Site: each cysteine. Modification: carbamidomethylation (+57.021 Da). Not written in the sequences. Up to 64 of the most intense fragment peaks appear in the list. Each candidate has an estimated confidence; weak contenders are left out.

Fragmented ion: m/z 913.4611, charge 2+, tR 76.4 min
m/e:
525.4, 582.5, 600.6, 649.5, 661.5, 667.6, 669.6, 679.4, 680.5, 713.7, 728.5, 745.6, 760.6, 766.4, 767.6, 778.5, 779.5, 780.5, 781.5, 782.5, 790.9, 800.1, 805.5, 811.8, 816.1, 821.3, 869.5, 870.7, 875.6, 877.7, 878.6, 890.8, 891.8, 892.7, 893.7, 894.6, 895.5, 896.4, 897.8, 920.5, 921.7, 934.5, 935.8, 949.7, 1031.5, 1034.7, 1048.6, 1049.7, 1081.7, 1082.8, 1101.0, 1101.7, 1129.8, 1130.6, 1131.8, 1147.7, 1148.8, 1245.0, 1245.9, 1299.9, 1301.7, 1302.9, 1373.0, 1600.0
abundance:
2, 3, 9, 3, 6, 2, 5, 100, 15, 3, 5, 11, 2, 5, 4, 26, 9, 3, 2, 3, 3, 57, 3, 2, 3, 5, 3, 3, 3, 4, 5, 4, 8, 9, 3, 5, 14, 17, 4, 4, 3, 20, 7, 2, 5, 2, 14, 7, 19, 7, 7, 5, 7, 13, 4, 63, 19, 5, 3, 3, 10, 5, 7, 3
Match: INPEAGYFGVVPGTNYK
Certainty: almost certain
Modified residues: none | Formula: C85H124N20O25 | Calculated mass: 1824.9046 Da | Precursor error: +1.6 ppm | Matched intensity: 72% | Bond coverage: 6 of 16 | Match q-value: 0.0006 | Species: Myxococcus xanthus | Observed mass: 1824.908 Da | Order taken from the database: I1-N2, P3-Y7, P12-K17
Explained peaks: 661.5 [y6-H2O] | 679.4 [y6] | 680.5 [y6 isotope] | 728.5 [b7-NH3] | 745.6 [b7] | 760.6 [y7-H2O] | 778.5 [y7] | 779.5 [y7 isotope] | 800.1 [y15^2] | 875.6 [b8-NH3] | 877.7 [y8] | 892.7 [b8] | 893.7 [b8 isotope] | 934.5 [y9] | 949.7 [b9] | 1031.5 [b10-NH3] | 1048.6 [b10] | 1049.7 [b10 isotope] | 1081.7 [y10] | 1082.8 [y10 isotope] | 1129.8 [b11-H2O] | 1130.6 [b11-NH3] | 1131.8 [b11-NH3 isotope] | 1147.7 [b11] | 1148.8 [b11 isotope] | 1301.7 [y12 or b13]

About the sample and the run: Source organism: Myxococcus xanthus DK 1622. Proteomics of Myxococcus xanthus colony boundaries formed between wild-type DK1622 and the incompatible immunity mutant ΔMXAN_0049 on agar plates. Cells from the boundary zone are compared with cells from non-boundary interaction zones (DK1622 against DK1622 and ΔMXAN_0049 against ΔMXAN_0049), with three biological replicates each. Recorded for this sample: strain: DK1622; material: colony cells from interaction zone; medium: CTT agar (1.5%); pairing: wild type with wild type (non-boundary); genotype: wild type. Protein cleavage by trypsin. Spectra were recorded on LTQ Orbitrap Velos using CID fragmentation. Low-resolution MS/MS; allow 0.5 m/z on fragment masses.